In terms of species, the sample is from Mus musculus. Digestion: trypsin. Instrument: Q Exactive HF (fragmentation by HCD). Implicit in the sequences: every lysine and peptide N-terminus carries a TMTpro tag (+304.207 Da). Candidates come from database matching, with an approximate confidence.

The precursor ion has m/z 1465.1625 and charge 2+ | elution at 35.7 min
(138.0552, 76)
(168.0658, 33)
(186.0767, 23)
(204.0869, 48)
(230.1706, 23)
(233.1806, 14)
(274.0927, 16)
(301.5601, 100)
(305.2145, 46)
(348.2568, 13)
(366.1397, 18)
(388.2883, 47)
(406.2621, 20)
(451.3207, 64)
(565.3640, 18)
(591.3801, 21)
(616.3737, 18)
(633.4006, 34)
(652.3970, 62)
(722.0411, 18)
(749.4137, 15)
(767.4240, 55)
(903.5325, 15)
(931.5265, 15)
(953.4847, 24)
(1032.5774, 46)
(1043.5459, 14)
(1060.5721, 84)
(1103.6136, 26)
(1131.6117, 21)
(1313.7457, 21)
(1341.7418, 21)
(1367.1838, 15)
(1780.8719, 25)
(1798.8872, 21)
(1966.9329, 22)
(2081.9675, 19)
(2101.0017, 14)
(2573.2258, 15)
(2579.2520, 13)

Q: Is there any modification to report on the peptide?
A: Yes, this peptide has phosphorylation on S11 and phosphorylation on S13.

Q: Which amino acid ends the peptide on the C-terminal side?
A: It is lysine (K).

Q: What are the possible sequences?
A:
* TARPNSEAPLS(+79.97)GS(+79.97)EDADDSNK - almost certain

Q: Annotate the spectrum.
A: b(7)+ = 1060.57 | y(1)+ = 451.32 | y(3)+ = 652.40 | y(4)+ = 767.42 | cleaved tag = 305.21 | a(7)+ = 1032.58 | b(3)+ = 633.40 | a(8)+ = 1103.61 | y(6)+ = 953.48 | b(10)+ = 1341.74 | a(10)+ = 1313.75 | b(8)+ = 1131.61 | b(1)+ = 406.26 | b(3)-NH3+ = 616.37 | y(2)+ = 565.36 | y(4)-H2O+ = 749.41 | a(6)+ = 903.53 | b(6)+ = 931.53 | b(7)-NH3+ = 1043.55

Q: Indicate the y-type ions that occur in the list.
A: y1, y2, y3, y4 and y6.

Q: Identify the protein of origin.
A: Eukaryotic translation initiation factor 5B (Eif5b, Q05D44), residues 127 to 147.

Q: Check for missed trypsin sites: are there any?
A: None present.

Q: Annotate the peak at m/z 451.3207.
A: The peak at m/z 451.3207 is assigned to y(1)+, which represents the last residue (K), charge 1+.